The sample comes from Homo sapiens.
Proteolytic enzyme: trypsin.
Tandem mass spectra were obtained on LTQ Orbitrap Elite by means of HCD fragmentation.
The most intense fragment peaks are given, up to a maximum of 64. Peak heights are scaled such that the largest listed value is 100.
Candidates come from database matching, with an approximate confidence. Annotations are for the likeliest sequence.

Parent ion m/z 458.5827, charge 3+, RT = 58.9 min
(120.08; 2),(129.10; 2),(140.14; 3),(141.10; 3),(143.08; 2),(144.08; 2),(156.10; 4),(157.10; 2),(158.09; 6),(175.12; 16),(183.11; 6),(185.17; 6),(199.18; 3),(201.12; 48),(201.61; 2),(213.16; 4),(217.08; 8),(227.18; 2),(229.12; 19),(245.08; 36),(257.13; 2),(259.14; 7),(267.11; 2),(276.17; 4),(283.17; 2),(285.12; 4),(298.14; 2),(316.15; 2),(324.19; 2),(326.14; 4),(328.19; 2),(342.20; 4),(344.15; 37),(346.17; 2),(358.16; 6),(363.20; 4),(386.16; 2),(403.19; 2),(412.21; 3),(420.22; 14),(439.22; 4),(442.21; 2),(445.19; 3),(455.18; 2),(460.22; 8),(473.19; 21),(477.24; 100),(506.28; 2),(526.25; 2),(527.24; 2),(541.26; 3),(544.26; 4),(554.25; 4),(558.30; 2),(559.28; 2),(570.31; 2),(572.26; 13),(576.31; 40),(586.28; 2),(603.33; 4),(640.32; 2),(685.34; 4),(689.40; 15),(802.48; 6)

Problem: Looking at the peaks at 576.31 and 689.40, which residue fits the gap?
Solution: The two peaks differ by 113.09; this matches leucine or isoleucine (L/I), residue mass 113.08.

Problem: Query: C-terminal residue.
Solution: Arginine, R.

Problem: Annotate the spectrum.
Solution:
- y1, 175.12
- y2, 276.17
- y3, 363.20
- y4, 420.22
- y5, 477.24
- y6, 576.31
- y7, 689.40
- b2, 229.12
- b3, 344.15
- b4, 473.19
- b5, 586.28
- b6, 685.34
- y1-NH3, 158.09
- y2-NH3, 259.14
- y3-NH3, 346.17
- y4-NH3, 403.19
- y4-H2O^2, 201.61
- y5-NH3, 460.22
- y6-H2O, 558.30
- y6-NH3, 559.28
- b3-H2O, 326.14
- b4-H2O, 455.18
- a2, 201.12
- a3, 316.15
- a4, 445.19
- int. VG-CO, 129.10
- int. VG, 157.10
- int. IV-CO, 185.17
- int. IV, 213.16
- int. DE-CO, 217.08
- int. DE, 245.08
- int. EIV-H2O, 324.19
- int. EIV, 342.20
- int. IDE, 358.16

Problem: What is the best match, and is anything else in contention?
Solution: DIDEIVLVGGSTR 99%

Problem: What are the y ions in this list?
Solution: y1, y2, y3, y4, y5, y6 and y7.

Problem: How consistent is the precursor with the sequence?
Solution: The expected m/z is 458.5805, making the error +4.7 ppm.